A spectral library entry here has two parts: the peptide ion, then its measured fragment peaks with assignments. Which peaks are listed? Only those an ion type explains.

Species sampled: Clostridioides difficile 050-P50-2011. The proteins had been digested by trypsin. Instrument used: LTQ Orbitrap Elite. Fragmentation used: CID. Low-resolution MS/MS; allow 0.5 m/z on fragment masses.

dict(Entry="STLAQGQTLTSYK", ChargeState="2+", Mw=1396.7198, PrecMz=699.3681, ions=[(284.17, 27, "b3-H2O"), (345.20, 25, "a4"), (397.24, 14, "y3"), (483.32, 10, "b5-H2O"), (498.28, 21, "y4"), (605.74, 32, "y11++"), (611.47, 15, "y5"), (690.08, 100, "p-H2O++"), (840.43, 11, "y7"), (897.47, 60, "y8"), (898.53, 18, "y8 13C"), (1025.51, 46, "y9"), (1026.48, 11, "y9 13C"), (1096.62, 43, "y10"), (1097.55, 15, "y10 13C")])
Confidence: 99%

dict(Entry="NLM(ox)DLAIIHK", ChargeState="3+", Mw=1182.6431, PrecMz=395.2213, ions=[(200.09, 17, "a2"), (228.15, 9, "b2"), (478.96, 100, "y8++"), (490.33, 5, "b4"), (535.44, 23, "y9++"), (581.41, 4, "y5"), (603.41, 4, "b5"), (674.46, 5, "b6")])
Confidence: 99%

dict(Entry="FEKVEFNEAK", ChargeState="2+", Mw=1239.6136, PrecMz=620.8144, ions=[(483.03, 100, "y8++"), (504.53, 35, "b4"), (547.53, 46, "y9++"), (590.42, 23, "y5-H2O"), (608.37, 51, "y5"), (633.39, 12, "b5"), (737.51, 53, "y6"), (836.59, 86, "y7"), (837.51, 28, "y7 13C"), (964.82, 19, "y8"), (965.67, 14, "y8 13C")])
Confidence: 98%